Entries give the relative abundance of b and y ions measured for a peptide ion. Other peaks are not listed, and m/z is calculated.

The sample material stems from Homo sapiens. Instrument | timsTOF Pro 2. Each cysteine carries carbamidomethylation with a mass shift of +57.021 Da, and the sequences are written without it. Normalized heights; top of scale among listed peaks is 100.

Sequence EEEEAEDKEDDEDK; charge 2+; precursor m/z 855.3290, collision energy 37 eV
(262.140 40) <y2>
(388.135 48) <b3>
(391.182 37) <y3>
(506.209 43) <y4>
(621.236 100) <y5>
(717.257 57) <b6>
(832.284 40) <b7>

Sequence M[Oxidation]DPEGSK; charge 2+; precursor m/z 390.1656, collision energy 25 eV
(234.145 33) <y2>
(263.070 20) <b2>
(291.166 24) <y3>
(420.209 46) <y4>
(517.262 100) <y5>
(632.289 37) <y6>

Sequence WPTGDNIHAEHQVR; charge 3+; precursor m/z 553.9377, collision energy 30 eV
(270.156 32) <y4²⁺>
(385.187 12) <b3>
(402.246 35) <y3>
(438.725 44) <y7²⁺>
(539.305 46) <y4>
(552.289 29) <y9²⁺>
(561.254 32) <b10²⁺>
(638.313 45) <y11²⁺>
(668.347 33) <y5>
(671.278 15) <b6>
(688.837 59) <y12²⁺>
(693.813 32) <b12²⁺>
(737.363 100) <y13²⁺>
(739.385 21) <y6>
(743.347 21) <b13²⁺>
(876.443 68) <y7>
(989.528 6) <y8>

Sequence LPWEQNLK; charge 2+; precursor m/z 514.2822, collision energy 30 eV
(260.197 59) <y2>
(374.240 88) <y3>
(397.223 39) <b3>
(502.298 59) <y4>
(526.266 11) <b4>
(631.341 60) <y5>
(654.325 24) <b5>
(768.367 24) <b6>
(817.420 100) <y6>
(914.473 49) <y7>

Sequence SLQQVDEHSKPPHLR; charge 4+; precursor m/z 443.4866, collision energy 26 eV
(310.187 90) <y5²⁺>
(425.262 83) <y3>
(486.280 46) <y8²⁺>
(522.315 98) <y4>
(556.309 37) <b5>
(619.367 100) <y5>
(657.849 47) <y11²⁺>
(834.494 54) <y7>

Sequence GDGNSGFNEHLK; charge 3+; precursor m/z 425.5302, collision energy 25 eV
(397.256 44) <y3>
(422.719 26) <y7²⁺>
(526.298 49) <y4>
(551.767 61) <y10²⁺>
(640.341 100) <y5>
(749.285 10) <b8>
(844.431 23) <y7>
(931.463 29) <y8>